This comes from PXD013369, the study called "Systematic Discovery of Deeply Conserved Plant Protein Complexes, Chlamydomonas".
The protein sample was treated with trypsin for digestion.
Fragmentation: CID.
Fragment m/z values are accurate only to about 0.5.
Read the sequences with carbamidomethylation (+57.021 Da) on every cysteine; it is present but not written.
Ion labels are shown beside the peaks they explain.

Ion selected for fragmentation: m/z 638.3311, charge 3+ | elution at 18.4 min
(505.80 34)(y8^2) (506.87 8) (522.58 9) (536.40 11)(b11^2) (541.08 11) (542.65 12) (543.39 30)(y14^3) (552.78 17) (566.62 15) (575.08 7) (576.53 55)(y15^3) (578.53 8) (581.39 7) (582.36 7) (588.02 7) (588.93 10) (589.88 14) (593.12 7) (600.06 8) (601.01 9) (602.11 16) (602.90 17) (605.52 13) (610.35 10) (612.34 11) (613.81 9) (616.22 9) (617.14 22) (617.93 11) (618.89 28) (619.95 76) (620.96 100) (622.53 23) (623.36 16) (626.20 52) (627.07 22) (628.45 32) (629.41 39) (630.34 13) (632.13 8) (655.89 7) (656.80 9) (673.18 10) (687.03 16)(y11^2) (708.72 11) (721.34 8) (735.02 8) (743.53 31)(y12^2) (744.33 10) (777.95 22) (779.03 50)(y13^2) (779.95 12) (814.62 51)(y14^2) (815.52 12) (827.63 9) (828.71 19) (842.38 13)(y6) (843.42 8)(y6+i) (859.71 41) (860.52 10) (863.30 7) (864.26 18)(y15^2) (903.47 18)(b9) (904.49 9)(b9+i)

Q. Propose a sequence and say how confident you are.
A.
1. GEVAAIKPHPAQSEWHR, 99%

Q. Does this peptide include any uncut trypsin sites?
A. Count: 0.

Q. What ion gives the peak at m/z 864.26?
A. That peak, m/z 864.26, is y15^2: the last 15 residues (VAAIKPHPAQSEWHR), charge 2+.

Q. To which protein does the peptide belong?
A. Aldehyde dehydrogenase domain-containing protein (CHLRE_12g501050v5, A0A2K3D385), residues 189 to 205.